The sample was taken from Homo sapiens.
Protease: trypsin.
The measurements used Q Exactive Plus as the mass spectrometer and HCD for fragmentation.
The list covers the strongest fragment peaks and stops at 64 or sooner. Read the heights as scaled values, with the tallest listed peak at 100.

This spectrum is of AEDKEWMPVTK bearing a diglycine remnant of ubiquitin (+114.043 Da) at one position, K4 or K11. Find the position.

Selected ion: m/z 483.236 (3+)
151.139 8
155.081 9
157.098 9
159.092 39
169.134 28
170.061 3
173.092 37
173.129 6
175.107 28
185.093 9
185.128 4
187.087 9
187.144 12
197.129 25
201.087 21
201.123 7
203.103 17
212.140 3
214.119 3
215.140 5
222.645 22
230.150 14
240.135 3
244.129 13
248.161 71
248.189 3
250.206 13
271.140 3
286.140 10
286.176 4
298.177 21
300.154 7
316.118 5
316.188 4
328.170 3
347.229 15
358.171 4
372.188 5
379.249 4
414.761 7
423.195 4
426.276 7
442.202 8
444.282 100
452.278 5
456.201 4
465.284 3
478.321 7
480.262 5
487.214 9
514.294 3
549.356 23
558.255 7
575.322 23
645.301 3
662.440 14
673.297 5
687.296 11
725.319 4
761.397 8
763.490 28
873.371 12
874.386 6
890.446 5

Ion(s) y2 at 248.161, y4 at 444.282 and y5 at 575.322: match for K4, no match for K11. The answer is K4, corresponding to AEDK(+114.04)EWMPVTK.

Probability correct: 99%
What each peak is:
m/z 444.282: y4
m/z 248.161: y2
m/z 159.092: imm. W
m/z 173.092: a2
m/z 169.134: int PV-CO
m/z 197.129: int PV
m/z 575.322: y5
m/z 222.645: y4^2+
m/z 298.177: int PVT
m/z 201.087: b2
m/z 347.229: y3
m/z 230.150: y2-H2O
m/z 873.371: b6
m/z 687.296: b5
m/z 487.214: int EDK(+114.04)
m/z 761.397: y6
m/z 558.255: b4
m/z 426.276: y4-H2O
m/z 201.123: int VT
m/z 173.129: int VT-CO
m/z 372.188: int K(+114.04)E
m/z 890.446: y7
m/z 673.297: int DK(+114.04)EW
m/z 358.171: int DK(+114.04)
m/z 328.170: int MPV